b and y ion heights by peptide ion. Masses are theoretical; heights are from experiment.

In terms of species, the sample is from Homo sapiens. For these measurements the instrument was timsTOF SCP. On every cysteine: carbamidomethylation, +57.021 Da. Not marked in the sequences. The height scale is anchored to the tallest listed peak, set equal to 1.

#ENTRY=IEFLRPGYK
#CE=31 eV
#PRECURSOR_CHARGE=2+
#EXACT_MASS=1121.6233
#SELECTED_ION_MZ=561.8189
243.134 0.848 (b2)
620.352 1.000 (y5)
659.388 0.572 (b5)
733.436 0.529 (y6)
880.504 0.442 (y7)
976.525 0.333 (b8)
1009.547 0.290 (y8)

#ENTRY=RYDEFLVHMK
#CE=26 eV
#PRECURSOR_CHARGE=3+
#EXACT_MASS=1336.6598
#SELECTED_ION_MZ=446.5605
415.212 0.502 (y3)
435.199 0.409 (b3)
462.235 0.458 (b7^2)
514.281 0.335 (y4)
564.241 1.000 (b4)
591.287 0.241 (y9^2)
627.365 0.360 (y5)
711.310 0.251 (b5)
774.433 0.478 (y6)

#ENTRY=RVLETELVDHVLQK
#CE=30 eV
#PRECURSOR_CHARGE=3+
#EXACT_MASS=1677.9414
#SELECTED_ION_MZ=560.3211
244.166 0.614 (y4^2)
256.177 0.869 (b2)
388.255 0.693 (y3)
419.743 1.000 (y7^2)
476.285 0.569 (y8^2)
498.303 0.712 (b4)
596.820 0.856 (b10^2)
599.351 0.353 (b5)
624.383 0.516 (y5)
646.354 0.542 (b11^2)
702.896 0.765 (b12^2)
712.393 0.660 (y12^2)
728.394 0.608 (b6)
739.410 0.294 (y6)
838.478 0.817 (y7)
841.478 0.569 (b7)
940.546 0.346 (b8)

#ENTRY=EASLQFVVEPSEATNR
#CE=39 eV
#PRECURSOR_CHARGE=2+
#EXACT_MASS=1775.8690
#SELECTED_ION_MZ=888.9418
289.162 0.667 (y2)
390.210 0.852 (y3)
401.203 0.689 (b4)
461.247 0.230 (y4)
529.262 0.733 (b5)
590.289 0.659 (y5)
676.330 0.474 (b6)
774.374 1.000 (y7)
775.398 0.659 (b7)
874.467 0.444 (b8)
903.417 0.629 (y8)
1002.485 0.963 (y9)
1003.509 0.385 (b9)
1101.553 0.504 (y10)

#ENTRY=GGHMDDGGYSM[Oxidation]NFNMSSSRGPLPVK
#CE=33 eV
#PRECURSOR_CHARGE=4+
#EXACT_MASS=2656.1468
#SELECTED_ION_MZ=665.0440
246.181 0.388 (y2)
343.234 0.570 (y3)
383.150 0.355 (b4)
445.659 0.477 (b9^2)
456.318 0.294 (y4)
489.175 0.575 (b10^2)
514.298 0.589 (y10^2)
579.819 0.626 (y11^2)
610.392 0.294 (y6)
613.203 0.444 (b6)
636.840 0.491 (y12^2)
670.225 0.210 (b7)
710.374 0.481 (y13^2)
727.246 1.000 (b8)
766.493 0.514 (y7)
767.396 0.411 (y14^2)
840.913 0.439 (y15^2)
853.525 0.084 (y8)
884.429 0.421 (y16^2)
890.310 0.472 (b9)
940.557 0.346 (y9)
977.342 0.360 (b10)
1027.589 0.042 (y10)

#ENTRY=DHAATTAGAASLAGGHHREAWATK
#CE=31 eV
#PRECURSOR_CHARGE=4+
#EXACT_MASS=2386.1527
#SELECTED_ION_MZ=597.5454
253.093 0.280 (b2)
319.198 0.415 (y3)
324.130 0.185 (b3)
334.654 0.604 (b7^2)
363.164 0.353 (b8^2)
395.167 0.189 (b4)
398.683 0.276 (b9^2)
434.201 0.385 (b10^2)
477.717 0.495 (b11^2)
496.215 0.531 (b5)
499.762 0.342 (y8^2)
505.277 0.149 (y4)
534.259 0.313 (b12^2)
568.291 0.302 (y9^2)
576.314 0.338 (y5)
596.802 0.309 (y10^2)
597.263 0.073 (b6)
625.313 0.327 (y11^2)
626.799 0.247 (b15^2)
660.831 1.000 (y12^2)
668.300 0.244 (b7)
717.373 0.324 (y13^2)
725.321 0.673 (b8)
760.889 0.836 (y14^2)
796.358 0.520 (b9)
796.408 0.364 (y15^2)
831.927 0.207 (y16^2)
860.437 0.291 (y17^2)
861.458 0.033 (y7)
867.396 0.553 (b10)
895.956 0.393 (y18^2)
954.428 0.207 (b11)
998.517 0.204 (y8)
1067.512 0.095 (b12)

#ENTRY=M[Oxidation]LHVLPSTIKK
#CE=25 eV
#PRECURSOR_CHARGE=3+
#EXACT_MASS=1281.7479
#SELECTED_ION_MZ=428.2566
337.216 0.619 (y6^2)
388.292 0.448 (y3)
398.186 0.466 (b3)
489.340 0.377 (y4)
497.254 1.000 (b4)
511.821 0.655 (y9^2)
576.372 0.345 (y5)
610.338 0.301 (b5)
673.424 0.336 (y6)
794.423 0.489 (b7)
885.577 0.278 (y8)